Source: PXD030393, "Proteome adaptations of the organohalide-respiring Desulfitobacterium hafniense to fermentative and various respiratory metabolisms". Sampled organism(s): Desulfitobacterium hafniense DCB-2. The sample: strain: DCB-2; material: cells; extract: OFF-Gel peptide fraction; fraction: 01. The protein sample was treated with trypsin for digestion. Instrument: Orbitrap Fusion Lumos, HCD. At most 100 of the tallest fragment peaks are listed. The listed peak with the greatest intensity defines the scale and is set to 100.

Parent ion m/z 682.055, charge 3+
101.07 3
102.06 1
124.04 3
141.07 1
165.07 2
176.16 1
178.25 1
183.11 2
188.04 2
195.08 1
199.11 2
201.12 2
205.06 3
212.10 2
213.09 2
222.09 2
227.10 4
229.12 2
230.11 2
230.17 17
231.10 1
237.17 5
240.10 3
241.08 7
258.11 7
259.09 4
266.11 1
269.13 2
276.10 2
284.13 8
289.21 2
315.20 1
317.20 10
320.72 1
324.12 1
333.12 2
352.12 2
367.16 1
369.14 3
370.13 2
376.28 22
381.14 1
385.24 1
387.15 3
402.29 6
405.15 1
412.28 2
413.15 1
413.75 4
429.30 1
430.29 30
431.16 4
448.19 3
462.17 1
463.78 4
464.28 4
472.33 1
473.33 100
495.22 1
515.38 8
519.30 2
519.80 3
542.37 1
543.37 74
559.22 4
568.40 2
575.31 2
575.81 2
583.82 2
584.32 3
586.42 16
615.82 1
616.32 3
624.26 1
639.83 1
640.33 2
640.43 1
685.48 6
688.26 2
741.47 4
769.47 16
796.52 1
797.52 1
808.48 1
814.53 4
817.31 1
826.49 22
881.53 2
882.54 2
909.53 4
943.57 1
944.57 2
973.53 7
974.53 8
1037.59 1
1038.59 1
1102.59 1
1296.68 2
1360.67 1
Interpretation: [+229.1629]-SLLPEGM[+15.9949]QEEVLPK[+229.1629]
Reliability: secure, 99%
Modified residues: a TMT 6/10/11-plex tag on the N-terminus, oxidation on M7 and a TMT 6/10/11-plex tag on K14
Formula: C85[13C]8H156N18[15N]2O28S
Theoretical neutral mass: 2043.1328 Da
Share of listed intensity explained: 84%
Backbone bonds with an ion: 13 of 13
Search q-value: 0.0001
From protein: ATP-dependent protease ATPase subunit HslU (hslU, B8FRG8)
Position in protein: 38-51
Neutral mass: 2043.143 Da
Labelled peaks:
| m/z | ion |
|---|---|
| 101.07 | Imm-Q |
| 102.06 | Imm-E |
| 199.11 | int(PE-CO) |
| 201.12 | int(EV-CO) |
| 205.06 | int(GM[+15.9949]) |
| 227.10 | int(PE) |
| 229.12 | int(EV) |
| 230.11 | int(QE-CO) |
| 230.17 | tag ion |
| 231.10 | int(EE-CO) |
| 237.17 | y2++ |
| 240.10 | int(QE-H2O) |
| 241.08 | int(EE-H2O) |
| 258.11 | int(QE) |
| 259.09 | int(EE) |
| 266.11 | int(PEG-H2O) |
| 276.10 | int(M[+15.9949]Q) |
| 284.13 | int(PEG) |
| 289.21 | a1 |
| 317.20 | b1 |
| 333.12 | int(GM[+15.9949]Q) |
| 369.14 | int(QEE-H2O) |
| 376.28 | y1 |
| 387.15 | int(QEE) |
| 402.29 | a2 |
| 405.15 | int(M[+15.9949]QE) |
| 412.28 | b2-H2O |
| 430.29 | b2 |
| 431.16 | int(PEGM[+15.9949]) |
| 462.17 | int(EGM[+15.9949]Q) |
| 473.33 | y2 |
| 515.38 | a3 |
| 543.37 | b3 |
| 559.22 | int(PEGM[+15.9949]Q) |
| 568.40 | y3-H2O |
| 586.42 | y3 |
| 640.43 | b4 |
| 685.48 | y4 |
| 688.26 | int(PEGM[+15.9949]QE) |
| 741.47 | a5 |
| 769.47 | b5 |
| 796.52 | y5-H2O |
| 808.48 | b6-H2O |
| 814.53 | y5 |
| 826.49 | b6 |
| 909.53 | b7-CH4SO |
| 943.57 | y6 |
| 944.57 | y6 M+1 |
| 973.53 | b7 |
| 974.53 | b7 M+1 |
| 1037.59 | b8-CH4SO |
| 1038.59 | b8-CH4SO M+1 |